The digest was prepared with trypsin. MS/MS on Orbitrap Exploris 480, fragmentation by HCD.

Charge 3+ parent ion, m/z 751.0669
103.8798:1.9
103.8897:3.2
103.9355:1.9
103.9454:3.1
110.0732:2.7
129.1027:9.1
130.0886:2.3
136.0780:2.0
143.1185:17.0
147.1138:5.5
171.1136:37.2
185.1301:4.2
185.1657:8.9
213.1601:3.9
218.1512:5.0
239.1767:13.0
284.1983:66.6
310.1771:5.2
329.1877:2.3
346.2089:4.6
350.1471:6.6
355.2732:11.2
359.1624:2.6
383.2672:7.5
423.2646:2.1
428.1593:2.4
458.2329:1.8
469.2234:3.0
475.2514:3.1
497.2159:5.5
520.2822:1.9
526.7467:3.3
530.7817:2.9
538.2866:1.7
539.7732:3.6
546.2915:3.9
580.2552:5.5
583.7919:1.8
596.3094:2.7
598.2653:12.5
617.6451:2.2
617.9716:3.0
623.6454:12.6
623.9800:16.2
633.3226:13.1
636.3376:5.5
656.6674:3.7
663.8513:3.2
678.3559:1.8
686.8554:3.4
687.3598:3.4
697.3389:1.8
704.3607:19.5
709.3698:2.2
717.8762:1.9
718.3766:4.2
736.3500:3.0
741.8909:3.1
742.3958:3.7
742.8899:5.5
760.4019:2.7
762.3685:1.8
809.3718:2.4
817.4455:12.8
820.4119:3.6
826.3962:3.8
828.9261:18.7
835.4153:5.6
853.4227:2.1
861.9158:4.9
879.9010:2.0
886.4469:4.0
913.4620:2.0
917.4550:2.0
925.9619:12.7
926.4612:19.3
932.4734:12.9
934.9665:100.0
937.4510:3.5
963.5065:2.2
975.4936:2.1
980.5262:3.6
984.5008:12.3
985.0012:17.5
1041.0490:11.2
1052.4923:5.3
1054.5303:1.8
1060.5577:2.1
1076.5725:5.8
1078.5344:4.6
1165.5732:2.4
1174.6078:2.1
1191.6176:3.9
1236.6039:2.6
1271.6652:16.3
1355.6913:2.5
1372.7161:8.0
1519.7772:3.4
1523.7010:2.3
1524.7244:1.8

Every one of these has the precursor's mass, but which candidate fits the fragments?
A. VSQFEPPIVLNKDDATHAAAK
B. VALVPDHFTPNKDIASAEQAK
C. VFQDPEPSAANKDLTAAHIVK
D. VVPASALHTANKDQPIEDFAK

Answer: B
Totals of matched b and y ions: 3 for A, 31 for B, 2 for C and 3 for D.

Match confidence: 99%
What each peak is:
  934.97 y17²⁺
  284.20 b3
  171.11 b2
  704.36 y7
  926.46 y17-NH3²⁺
  828.93 y15²⁺
  985.00 y18²⁺ isotope
  143.12 a2
  1271.67 y12
  633.32 y6
  932.47 y9
  817.45 y8
  925.96 y17-H2O²⁺
  598.27 int PDHFT
  984.50 y18²⁺
  355.27 a4
  1041.05 y19²⁺
  129.10 y1-H2O
  185.17 int LV-CO
  1372.72 y13
  383.27 b4
  350.15 int PDH
  1076.57 y20²⁺
  497.22 int PDHF
  147.11 y1
  636.34 y12²⁺
  218.15 y2
  346.21 y3
  185.13 int AL
  886.45 y16²⁺
  213.16 int LV
  546.29 y5
  1191.62 b11
  656.67 y18³⁺
  820.41 y15-NH3²⁺
  980.53 b9
  687.36 y13²⁺ isotope
  686.86 y13²⁺
  1519.78 y14
  475.25 y4
  530.78 y10²⁺
  110.07 imm(H)
  596.31 b11²⁺
  760.40 y14²⁺
  1355.69 y13-NH3
  329.19 y3-NH3
  130.09 y1-NH3
  709.37 b13-NH3²⁺
  1060.56 y10
  1174.61 y11
  975.49 y18-H2O²⁺
  717.88 b13²⁺
Probable co-eluting peptide: MRDSFVVKDLYK, charge 2, m/z 750.90; its peaks: y2 310.18, y3 423.26, y4 538.29, b6 736.35, b7 835.42, b8 963.51, b9 1078.53